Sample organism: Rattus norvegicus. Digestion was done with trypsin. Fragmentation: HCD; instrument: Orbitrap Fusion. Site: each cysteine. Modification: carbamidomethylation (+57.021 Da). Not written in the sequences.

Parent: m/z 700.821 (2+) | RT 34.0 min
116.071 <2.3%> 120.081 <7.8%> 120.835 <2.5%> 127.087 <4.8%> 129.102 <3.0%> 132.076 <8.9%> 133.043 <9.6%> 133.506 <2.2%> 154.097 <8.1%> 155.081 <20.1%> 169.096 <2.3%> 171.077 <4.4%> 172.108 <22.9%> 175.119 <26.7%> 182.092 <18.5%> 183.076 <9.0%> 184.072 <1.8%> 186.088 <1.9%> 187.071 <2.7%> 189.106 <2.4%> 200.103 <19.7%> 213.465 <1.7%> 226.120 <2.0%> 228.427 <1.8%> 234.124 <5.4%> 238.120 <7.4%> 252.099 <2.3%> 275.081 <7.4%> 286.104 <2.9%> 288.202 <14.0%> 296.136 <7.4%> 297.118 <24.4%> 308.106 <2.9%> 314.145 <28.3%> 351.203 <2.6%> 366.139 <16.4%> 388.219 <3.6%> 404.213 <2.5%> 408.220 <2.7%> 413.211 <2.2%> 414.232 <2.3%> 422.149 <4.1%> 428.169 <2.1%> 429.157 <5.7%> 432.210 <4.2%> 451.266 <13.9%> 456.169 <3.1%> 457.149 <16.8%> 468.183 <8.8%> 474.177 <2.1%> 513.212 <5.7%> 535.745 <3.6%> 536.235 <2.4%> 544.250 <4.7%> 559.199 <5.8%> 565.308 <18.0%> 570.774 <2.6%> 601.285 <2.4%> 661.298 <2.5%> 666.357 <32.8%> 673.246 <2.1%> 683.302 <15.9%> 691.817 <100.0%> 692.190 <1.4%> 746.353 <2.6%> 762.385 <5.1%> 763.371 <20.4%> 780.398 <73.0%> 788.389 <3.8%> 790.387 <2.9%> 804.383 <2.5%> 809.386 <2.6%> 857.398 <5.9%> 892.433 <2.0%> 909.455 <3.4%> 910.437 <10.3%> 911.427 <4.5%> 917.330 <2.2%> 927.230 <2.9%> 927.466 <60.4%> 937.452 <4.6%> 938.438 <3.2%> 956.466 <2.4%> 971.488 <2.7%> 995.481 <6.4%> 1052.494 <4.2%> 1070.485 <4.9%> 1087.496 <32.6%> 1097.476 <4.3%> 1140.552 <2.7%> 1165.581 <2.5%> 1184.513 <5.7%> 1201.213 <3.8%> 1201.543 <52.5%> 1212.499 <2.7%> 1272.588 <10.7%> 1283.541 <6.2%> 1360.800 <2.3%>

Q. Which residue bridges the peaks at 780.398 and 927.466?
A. The gap amounts to 147.068; the matching residue is phenylalanine (F) at residue mass 147.068.

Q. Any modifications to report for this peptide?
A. No, nothing to report.

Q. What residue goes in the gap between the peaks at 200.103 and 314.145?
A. The interval measures 114.042 and matches asparagine (N), residue mass 114.043.

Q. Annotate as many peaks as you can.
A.
m/z 120.081: imm. F
m/z 133.043: imm. C(cam)
m/z 172.108: a2
m/z 175.119: y1
m/z 182.092: b2-H2O
m/z 183.076: b2-NH3
m/z 186.088: int(AN)
m/z 200.103: b2
m/z 275.081: int(NC)
m/z 288.202: y2
m/z 296.136: b3-H2O
m/z 297.118: b3-NH3
m/z 308.106: int(CF)
m/z 314.145: b3
m/z 422.149: int(NCF)
m/z 451.266: y3
m/z 456.169: b4-H2O
m/z 457.149: b4-NH3
m/z 474.177: b4
m/z 535.745: y8-NH3++
m/z 544.250: y8++
m/z 565.308: y4
m/z 666.357: y5
m/z 691.817: parent-H2O++
m/z 762.385: y6-H2O
m/z 763.371: y6-NH3
m/z 780.398: y6
m/z 909.455: y7-H2O
m/z 910.437: y7-NH3
m/z 927.466: y7
m/z 1087.496: y8
m/z 1184.513: y9-NH3
m/z 1201.543: y9
m/z 1272.588: y10

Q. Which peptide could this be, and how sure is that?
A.
1. QANCFNTNYLR [very strong, 99%]